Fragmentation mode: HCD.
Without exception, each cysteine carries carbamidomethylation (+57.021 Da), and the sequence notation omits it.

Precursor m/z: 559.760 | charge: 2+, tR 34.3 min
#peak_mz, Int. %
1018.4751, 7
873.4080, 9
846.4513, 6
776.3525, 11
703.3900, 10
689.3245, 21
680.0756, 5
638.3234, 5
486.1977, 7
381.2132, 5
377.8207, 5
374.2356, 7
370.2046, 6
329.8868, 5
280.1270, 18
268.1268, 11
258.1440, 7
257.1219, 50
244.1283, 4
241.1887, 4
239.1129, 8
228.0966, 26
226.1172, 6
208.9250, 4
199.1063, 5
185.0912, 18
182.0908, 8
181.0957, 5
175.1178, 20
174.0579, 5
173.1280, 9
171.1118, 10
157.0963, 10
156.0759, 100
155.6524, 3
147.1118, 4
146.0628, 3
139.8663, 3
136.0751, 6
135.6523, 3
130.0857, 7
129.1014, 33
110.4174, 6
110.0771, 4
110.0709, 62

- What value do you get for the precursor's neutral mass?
  Neutral mass: 1117.505 Da; formula: (m/z − 1.00728) × 2.

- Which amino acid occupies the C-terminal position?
  Histidine, H.

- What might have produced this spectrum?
    GSTPSMSTITH (prob. 99%)

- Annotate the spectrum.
  Imm-H: 110.0709
y1: 156.0759
int PS-CO: 157.0963
int TP-CO: 171.1118
int TP-H2O: 181.0957
int PS: 185.0912
int TP: 199.1063
b3-H2O: 228.0966
y2-H2O: 239.1129
y2: 257.1219
y3: 370.2046
y6: 689.3245
y7: 776.3525
y8: 873.4080

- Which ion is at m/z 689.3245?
  The peak at m/z 689.3245 belongs to y6, i.e. the last 6 residues (MSTITH), charge 1+.

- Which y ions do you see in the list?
  y1, y2, y3, y6, y7 and y8.

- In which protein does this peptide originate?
  CCR4-NOT transcription complex subunit 1 (CNOT1, A5YKK6), residues 2234 to 2244.